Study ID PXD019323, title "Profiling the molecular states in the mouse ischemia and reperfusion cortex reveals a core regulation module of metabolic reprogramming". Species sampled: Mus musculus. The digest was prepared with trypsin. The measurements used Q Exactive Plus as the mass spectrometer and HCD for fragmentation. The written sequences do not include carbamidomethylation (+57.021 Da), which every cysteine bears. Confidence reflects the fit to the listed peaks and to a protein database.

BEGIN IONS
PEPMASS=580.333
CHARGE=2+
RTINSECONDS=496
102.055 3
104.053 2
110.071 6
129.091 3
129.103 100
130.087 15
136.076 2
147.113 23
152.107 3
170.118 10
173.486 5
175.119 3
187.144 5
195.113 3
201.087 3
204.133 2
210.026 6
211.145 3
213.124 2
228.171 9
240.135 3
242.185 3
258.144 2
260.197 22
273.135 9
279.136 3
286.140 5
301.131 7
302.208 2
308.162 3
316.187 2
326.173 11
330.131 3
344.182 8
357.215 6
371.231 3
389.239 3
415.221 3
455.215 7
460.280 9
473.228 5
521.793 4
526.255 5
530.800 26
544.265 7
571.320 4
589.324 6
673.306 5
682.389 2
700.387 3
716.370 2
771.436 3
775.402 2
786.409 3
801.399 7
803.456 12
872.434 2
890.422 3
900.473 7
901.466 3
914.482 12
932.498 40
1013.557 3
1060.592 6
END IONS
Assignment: VKEK[hydroxyisobutyryl]EAELK (very likely)
PTMs: hydroxyisobutyrylation on K4; Formula: C51H90N12O18; Monoisotopic mass: 1158.6496 Da; Matched intensity: 77%; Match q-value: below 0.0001; Observed mass: 1158.651 Da; Order taken from the database: none
Matched peaks: 129.103 (y1-H2O); 932.498 (y7); 530.800 (y8++); 147.113 (y1); 260.197 (y2); 130.087 (y1-NH3); 803.456 (y6); 914.482 (y7-H2O); 326.173 (int EK[hydroxyisobutyryl]-H2O); 228.171 (b2); 460.280 (y4); 344.182 (int EK[hydroxyisobutyryl]); 455.215 (int EK[hydroxyisobutyryl]E-H2O); 544.265 (int EK[hydroxyisobutyryl]EA); 900.473 (b7); 589.324 (y5); 1060.592 (y8); 357.215 (b3); 473.228 (int EK[hydroxyisobutyryl]E); 571.320 (p-H2O++); 521.793 (y8-H2O++); 330.131 (int EAE); 389.239 (y3); 102.055 (immonium E); 240.135 (int KE-H2O); 371.231 (y3-H2O); 700.387 (b5); 1013.557 (b8); 201.087 (int EA); 415.221 (int K[hydroxyisobutyryl]EA); 771.436 (b6); 242.185 (y2-H2O); 211.145 (b2-NH3); 258.144 (int KE); 682.389 (b5-H2O); 316.187 (int EK[hydroxyisobutyryl]-CO)